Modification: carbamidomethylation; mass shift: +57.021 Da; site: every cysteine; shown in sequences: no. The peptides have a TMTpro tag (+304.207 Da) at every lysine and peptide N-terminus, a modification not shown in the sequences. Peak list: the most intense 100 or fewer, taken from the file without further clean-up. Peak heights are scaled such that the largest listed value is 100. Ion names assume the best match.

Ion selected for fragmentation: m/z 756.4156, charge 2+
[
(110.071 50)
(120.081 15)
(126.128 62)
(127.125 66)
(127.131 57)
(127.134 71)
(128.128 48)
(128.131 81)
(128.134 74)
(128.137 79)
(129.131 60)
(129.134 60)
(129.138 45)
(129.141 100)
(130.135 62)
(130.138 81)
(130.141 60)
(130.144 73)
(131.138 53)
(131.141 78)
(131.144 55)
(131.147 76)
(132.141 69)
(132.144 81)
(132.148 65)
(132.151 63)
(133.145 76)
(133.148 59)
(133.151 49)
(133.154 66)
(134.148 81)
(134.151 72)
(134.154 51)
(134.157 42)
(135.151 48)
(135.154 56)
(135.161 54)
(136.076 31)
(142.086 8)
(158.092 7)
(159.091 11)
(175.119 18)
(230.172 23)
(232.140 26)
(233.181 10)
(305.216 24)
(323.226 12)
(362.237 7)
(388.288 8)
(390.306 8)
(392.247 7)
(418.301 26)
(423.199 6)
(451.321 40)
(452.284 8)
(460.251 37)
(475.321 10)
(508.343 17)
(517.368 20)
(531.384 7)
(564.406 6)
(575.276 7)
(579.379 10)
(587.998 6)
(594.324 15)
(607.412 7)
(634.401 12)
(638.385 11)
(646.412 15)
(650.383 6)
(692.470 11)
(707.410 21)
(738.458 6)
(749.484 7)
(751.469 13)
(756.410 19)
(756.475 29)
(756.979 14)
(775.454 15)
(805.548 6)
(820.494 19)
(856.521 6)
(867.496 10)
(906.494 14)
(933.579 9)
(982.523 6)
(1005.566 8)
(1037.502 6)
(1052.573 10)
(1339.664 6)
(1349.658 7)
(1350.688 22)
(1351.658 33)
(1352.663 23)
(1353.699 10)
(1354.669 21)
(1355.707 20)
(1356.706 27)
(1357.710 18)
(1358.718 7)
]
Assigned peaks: 175.12 is y1 +R; 232.14 is y2 +G; 460.25 is y4 +VE; 575.28 is y5 +D; 1037.50 is y8 +YLW; 362.24 is b1 +G; 475.32 is b2 +I; 638.39 is b3 +Y; 751.47 is b4 +L; 1052.57 is b6 +WD; 158.09 is y1-NH3; 756.41 is prec(2+); 136.08 is immonium Y; 159.09 is immonium W; 305.22 is intact tag; 126.13 is reporter ion; 127.13 is reporter ion; 127.13 is reporter ion; 127.13 is reporter ion; 128.13 is reporter ion; 128.13 is reporter ion; 128.13 is reporter ion; 128.14 is reporter ion; 129.13 is reporter ion; 129.13 is reporter ion; 129.14 is reporter ion; 129.14 is reporter ion; 130.14 is reporter ion; 130.14 is reporter ion; 130.14 is reporter ion; 130.14 is reporter ion; 131.14 is reporter ion; 131.14 is reporter ion; 131.14 is reporter ion; 131.15 is reporter ion; 132.14 is reporter ion; 132.14 is reporter ion; 132.15 is reporter ion; 132.15 is reporter ion; 133.15 is reporter ion; 133.15 is reporter ion; 133.15 is reporter ion; 133.15 is reporter ion; 134.15 is reporter ion; 134.15 is reporter ion; 134.15 is reporter ion; 134.16 is reporter ion; 135.15 is reporter ion; 135.15 is reporter ion; 135.16 is reporter ion
Ranking: {"GIYLWDVEGR": "99%"}
Modifications: only the fixed ones
Chemical formula: C64[13C]7H107N15[15N]2O19
Calculated mass: 1510.8105 Da
Explained intensity: 78%
Cleavages seen: 8 of 9
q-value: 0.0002
From protein: Ornithine aminotransferase, mitochondrial (OAT, P04181)
Location: 67-76
Taxon: Homo sapiens
Observed mass: 1510.817 Da

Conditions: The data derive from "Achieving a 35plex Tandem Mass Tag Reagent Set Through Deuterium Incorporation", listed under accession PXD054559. organism=Homo sapiens. Protease for the digest: trypsin. The technique used to fragment the peptides was HCD.